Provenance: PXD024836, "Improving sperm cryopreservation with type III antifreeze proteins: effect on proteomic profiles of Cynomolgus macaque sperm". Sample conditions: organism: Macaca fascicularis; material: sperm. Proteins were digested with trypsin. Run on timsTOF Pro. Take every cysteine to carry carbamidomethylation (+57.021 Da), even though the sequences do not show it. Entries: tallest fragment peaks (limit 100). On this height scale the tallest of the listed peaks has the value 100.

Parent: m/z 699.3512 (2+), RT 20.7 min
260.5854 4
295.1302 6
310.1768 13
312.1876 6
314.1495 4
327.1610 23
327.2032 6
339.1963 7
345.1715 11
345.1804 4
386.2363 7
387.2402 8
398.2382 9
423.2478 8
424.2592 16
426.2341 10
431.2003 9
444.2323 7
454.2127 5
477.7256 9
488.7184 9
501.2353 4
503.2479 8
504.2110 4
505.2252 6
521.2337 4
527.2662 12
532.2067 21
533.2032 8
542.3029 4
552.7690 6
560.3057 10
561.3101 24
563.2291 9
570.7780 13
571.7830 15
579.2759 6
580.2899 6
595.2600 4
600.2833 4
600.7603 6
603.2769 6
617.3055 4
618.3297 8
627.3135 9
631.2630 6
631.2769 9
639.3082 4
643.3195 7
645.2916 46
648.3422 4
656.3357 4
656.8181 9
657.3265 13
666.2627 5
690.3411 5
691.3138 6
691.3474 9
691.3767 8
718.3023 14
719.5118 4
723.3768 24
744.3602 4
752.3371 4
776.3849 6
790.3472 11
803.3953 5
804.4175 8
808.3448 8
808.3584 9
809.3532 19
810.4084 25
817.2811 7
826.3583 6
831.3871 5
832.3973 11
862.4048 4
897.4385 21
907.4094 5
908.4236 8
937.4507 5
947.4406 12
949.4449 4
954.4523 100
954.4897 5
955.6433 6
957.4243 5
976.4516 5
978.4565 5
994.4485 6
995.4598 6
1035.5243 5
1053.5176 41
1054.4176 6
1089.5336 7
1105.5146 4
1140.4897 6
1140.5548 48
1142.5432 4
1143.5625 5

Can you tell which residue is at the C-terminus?
Residue: lysine (K).

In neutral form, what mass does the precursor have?
The calculation (m/z − 1.00728) × 2 returns 1396.688 Da.

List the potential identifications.
SGISVGSSYHIYK
Confidence: 99%

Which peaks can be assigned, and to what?
310.1768 is y2, 327.1610 is b4-H2O, 345.1804 is b4, 423.2478 is y3, 426.2341 is b5-H2O, 444.2323 is b5, 477.7256 is y8²⁺, 527.2662 is y9²⁺, 542.3029 is y4-H2O, 560.3057 is y4, 570.7780 is y10²⁺, 617.3055 is b12-H2O²⁺, 618.3297 is y11-H2O²⁺, 627.3135 is y11²⁺, 657.3265 is b8-H2O, 690.3411 is precursor-H2O²⁺, 723.3768 is y5, 810.4084 is y6, 897.4385 is y7, 937.4507 is y8-NH3, 954.4523 is y8, 957.4243 is b10-H2O, 1035.5243 is y9-H2O, 1053.5176 is y9, 1140.5548 is y10

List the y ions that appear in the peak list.
y2, y3, y4, y5, y6, y7, y8, y9, y10 and y11.

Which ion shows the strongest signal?
That peak, m/z 954.4523, is y8: the last 8 residues (GSSYHIYK), charge 1+.

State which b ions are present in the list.
b4 and b5.